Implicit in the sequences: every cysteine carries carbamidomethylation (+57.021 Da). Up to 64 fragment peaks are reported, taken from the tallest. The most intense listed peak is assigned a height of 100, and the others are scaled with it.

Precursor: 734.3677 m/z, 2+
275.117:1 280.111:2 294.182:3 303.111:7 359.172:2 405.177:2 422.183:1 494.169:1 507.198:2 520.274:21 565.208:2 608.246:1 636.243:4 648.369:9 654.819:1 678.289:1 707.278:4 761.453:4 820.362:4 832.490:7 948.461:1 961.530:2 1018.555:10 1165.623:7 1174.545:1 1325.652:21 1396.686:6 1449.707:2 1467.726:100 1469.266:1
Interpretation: AACFGEALKPEFK, high
Mods: only the fixed ones
Backbone bonds with an ion: 10 of 12
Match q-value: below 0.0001
From protein: Serine hydroxymethyltransferase (glyA, B2UM06)
Position in protein: 416-428
Neutral mass: 1466.721 Da
Assigned peaks:
* 275.117 = a3
* 294.182 = y2
* 303.111 = b3
* 405.177 = int. FGEA
* 494.169 = int. CFGE
* 507.198 = b5
* 520.274 = y4
* 608.246 = a6
* 636.243 = b6
* 648.369 = y5
* 654.819 = y11-NH3^2
* 707.278 = b7
* 761.453 = y6
* 820.362 = b8
* 832.490 = y7
* 948.461 = b9
* 961.530 = y8
* 1018.555 = y9
* 1165.623 = y10
* 1174.545 = b11
* 1325.652 = y11
* 1396.686 = y12
* 1467.726 = precursor

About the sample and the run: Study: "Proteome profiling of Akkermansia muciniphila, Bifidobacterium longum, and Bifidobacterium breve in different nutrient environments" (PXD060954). Source species: Akkermansia muciniphila ATCC BAA-835. Digestion of the proteins employed trypsin. Recorded on timsTOF Pro.